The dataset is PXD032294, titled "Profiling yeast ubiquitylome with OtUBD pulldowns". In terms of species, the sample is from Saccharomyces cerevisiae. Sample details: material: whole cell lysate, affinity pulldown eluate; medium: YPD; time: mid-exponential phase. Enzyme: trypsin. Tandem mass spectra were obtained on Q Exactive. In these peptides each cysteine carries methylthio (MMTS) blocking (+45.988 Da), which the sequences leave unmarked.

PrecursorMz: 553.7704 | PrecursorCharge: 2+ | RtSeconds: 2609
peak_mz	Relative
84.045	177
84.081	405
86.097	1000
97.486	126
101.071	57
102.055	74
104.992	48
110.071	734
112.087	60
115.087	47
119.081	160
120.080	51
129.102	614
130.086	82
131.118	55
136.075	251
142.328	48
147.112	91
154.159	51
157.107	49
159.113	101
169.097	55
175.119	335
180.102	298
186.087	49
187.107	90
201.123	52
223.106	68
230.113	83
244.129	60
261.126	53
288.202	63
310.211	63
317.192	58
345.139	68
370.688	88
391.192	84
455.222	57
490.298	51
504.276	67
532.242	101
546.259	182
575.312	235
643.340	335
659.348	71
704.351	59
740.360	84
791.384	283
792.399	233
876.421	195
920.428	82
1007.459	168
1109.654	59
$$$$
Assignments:
175.119: y1
391.192: y3
504.276: y4
575.312: y5
704.351: y6
791.384: y7
920.428: y8
1007.459: y9
187.107: b2
157.107: y1-H2O
169.097: b2-H2O
159.113: a2
84.045: E-H2O immonium
86.097: L/I immonium
102.055: E immonium
112.087: R-NH3 immonium
Best hit: VSESEAISER
ID confidence: 99%
Modifications: none | Elemental formula: C44H75N13O20 | Precursor mass error: +1.0 ppm | Matched intensity: 36% | Bonds covered: 8 of 9 | Organism: Saccharomyces cerevisiae | Neutral mass: 1105.526 Da